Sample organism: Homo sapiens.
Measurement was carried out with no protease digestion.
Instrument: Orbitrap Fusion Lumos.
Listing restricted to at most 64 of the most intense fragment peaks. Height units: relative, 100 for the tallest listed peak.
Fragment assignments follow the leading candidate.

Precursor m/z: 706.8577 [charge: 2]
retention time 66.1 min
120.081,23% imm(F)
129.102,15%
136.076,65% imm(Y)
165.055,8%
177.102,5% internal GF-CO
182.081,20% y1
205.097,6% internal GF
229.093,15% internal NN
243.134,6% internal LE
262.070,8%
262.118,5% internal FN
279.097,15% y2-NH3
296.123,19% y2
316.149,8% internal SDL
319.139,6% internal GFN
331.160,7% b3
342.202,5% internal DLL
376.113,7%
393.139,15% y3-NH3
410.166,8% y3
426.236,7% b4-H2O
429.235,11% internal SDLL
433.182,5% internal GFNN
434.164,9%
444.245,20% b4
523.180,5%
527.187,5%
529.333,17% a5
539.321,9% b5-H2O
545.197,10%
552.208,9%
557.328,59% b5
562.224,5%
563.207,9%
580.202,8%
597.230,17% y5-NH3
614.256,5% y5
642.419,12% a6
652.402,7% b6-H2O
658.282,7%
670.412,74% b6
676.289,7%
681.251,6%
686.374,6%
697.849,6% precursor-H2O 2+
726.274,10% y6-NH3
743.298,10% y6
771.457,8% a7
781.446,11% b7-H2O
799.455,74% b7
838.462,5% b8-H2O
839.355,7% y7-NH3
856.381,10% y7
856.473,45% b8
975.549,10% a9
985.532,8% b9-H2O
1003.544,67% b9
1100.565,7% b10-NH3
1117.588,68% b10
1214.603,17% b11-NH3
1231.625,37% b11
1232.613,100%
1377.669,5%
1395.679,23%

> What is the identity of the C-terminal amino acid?
The residue is tyrosine (Y).

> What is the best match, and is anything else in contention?
KSDLLLEGFNNY
Assignment confidence: secure